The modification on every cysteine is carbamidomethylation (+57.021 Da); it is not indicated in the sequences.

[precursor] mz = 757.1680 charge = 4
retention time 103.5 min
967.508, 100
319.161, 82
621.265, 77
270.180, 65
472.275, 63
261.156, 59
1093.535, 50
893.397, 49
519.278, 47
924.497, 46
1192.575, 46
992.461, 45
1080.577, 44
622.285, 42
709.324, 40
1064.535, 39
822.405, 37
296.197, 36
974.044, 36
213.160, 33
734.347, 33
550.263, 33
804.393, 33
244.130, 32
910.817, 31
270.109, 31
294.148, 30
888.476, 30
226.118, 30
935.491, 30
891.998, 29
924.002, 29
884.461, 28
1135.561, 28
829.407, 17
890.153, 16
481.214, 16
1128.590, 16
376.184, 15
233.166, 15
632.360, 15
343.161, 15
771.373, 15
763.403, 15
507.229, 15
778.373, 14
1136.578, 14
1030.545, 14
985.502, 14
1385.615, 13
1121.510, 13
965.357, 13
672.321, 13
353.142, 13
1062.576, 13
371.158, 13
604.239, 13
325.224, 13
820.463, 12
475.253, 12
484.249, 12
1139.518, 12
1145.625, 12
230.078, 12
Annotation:
294.148	y2 +M(ox)K
550.263	y5 +NAA
778.373	y7 +EV
893.397	y8 +D
992.461	y9 +V
1093.535	y10 +T
1192.575	y11 +V
888.476	y16(2+)
924.002	y17(2+) +A
910.817	y26(3+)
296.197	b3 +VPV
967.508	b10
1080.577	b11 +L
829.407	y8-CH4SO
1128.590	y11-CH4SO
891.998	y17-CH4SO(2+)
820.463	b9-H2O
1062.576	b11-H2O
226.118	internal-GSV-H2O
244.130	internal-GSV
270.180	internal-VAV
343.161	internal-EVN
924.497	y17(2+) 13C
Top candidate: VPVPTGSVTELVAVLDKKVTVDEVNAAM(ox)K, 0.90
PTMs: oxidation on M28; Molecular formula: C133H229N33O44S; Precursor error: +0.4 ppm; Cleavages seen: 12 of 28; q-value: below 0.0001; Taxon: Streptococcus mutans; Neutral mass: 3024.643 Da

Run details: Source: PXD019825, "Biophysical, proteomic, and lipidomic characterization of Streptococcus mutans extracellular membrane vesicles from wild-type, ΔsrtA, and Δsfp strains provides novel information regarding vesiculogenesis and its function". The biological material was derived from Streptococcus mutans serotype C. Sample conditions: material: cytoplasmic membrane; medium: Terleckyj defined medium; genotype: srtA deletion. Cleavage enzyme: trypsin. What were the spectra measured on? Q Exactive HF.